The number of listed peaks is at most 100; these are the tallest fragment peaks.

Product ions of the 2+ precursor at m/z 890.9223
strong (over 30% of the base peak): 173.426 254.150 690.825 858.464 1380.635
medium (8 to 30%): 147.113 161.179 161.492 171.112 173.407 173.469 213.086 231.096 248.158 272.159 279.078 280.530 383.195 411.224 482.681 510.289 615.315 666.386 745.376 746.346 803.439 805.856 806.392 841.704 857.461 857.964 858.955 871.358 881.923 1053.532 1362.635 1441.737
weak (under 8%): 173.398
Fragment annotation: 690.825 y_12++ | 1380.635 y_12 | 254.150 b_3-H2O | 746.346 y_13-H2O++ | 383.195 b_4-H2O | 411.224 y_3 | 272.159 b_3 | 881.923 precursor-H2O++ | 805.856 y_14++ | 803.439 y_7 | 171.112 b_2 | 510.289 y_4 | 231.096 internal-TE | 248.158 y_2 | 666.386 y_6 | 1362.635 y_12-H2O | 1053.532 y_9 | 213.086 internal-PD | 147.113 y_1
Interpretation: GLTEPDDSYHGVVYTK
Probability correct: 99%
PTMs: none; Molecular formula: C79H117N19O28; Calculated monoisotopic mass: 1779.8315 Da; Precursor mass error: -0.8 ppm; Explained intensity: 58%; Backbone bonds with an ion: 10 of 15; From protein: Aminotransferase class I/II-fold pyridoxal phosphate-dependent enzyme (WMQ36_29485, A0ABV1DFG9); Species: Enterocloster hominis; Precursor neutral mass: 1779.830 Da; Order not fixed by the main ion series: G1-L2, P5-D7, S8-Y9, G11-V12

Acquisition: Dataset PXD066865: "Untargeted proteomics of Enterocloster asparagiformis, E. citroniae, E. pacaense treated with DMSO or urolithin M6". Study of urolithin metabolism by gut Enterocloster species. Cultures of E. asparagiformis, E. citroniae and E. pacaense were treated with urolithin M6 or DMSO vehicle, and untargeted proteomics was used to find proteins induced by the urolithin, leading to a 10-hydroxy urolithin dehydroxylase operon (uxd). Recorded for this sample: material: cell lysate; treatment: vehicle (DMSO); time: 4 h. The protease used was trypsin. Measured on Orbitrap Fusion.